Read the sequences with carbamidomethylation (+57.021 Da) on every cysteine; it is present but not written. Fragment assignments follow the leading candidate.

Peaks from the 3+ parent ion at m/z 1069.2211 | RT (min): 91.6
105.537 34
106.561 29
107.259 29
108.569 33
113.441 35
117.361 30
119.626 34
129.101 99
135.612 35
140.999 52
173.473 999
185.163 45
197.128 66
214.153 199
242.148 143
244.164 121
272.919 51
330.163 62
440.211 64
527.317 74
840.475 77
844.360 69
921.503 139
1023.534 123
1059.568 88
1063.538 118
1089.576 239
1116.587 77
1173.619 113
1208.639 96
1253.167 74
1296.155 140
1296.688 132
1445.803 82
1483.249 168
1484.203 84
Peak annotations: 244.164 (y2); 527.317 (y5); 921.503 (y9); 1089.576 (y11); 1445.803 (y14); 1023.534 (y20(2+)); 1116.587 (y22(2+)); 1208.639 (y24(2+)); 242.148 (b2); 129.101 (y1-18); 440.211 (b4-18); 844.360 (b9-17); 1296.155 (b26-17(2+)); 214.153 (a2); 1063.538 (p-17(3+)); 330.163 (int. LSE)
Suggested sequence: QLSEGTSSALDALSDTLADIKPAPEPAPVSPK, 90%
Molecular formula: C139H229N35O51
Calculated mass: 3204.6402 Da
Error: +0.4 ppm
Cleavages seen: 9 of 31
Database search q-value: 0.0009
Residues whose order the peaks leave open: Q1-L2, S3-S8, A9-L10, D11-A12, L13-A18, D19-K21, P22-A23, P24-A27, P28-S30, P31-K32

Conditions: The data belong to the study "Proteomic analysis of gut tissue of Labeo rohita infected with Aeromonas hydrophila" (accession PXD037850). The sample was taken from Labeo rohita. For digestion, trypsin was used. Instrument and fragmentation method: Orbitrap Fusion, HCD.